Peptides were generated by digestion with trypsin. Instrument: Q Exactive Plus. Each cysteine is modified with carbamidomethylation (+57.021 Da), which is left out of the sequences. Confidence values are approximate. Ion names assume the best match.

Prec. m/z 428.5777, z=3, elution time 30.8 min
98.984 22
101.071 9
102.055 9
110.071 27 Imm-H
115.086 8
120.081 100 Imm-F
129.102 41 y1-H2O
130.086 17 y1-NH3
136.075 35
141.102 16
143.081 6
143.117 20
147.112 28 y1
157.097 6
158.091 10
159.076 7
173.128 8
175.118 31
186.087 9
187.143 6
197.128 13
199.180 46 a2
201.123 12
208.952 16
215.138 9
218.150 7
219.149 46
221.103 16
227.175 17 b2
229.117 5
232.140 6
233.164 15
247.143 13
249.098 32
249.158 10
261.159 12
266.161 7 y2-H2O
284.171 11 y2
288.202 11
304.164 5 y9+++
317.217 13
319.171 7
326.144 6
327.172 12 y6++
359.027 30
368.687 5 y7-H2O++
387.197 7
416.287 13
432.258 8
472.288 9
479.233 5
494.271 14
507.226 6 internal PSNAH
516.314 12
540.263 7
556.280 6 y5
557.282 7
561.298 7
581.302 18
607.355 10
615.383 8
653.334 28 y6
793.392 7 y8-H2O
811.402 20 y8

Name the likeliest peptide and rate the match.
ILFVGTPSNAHK
Reliability: 0.90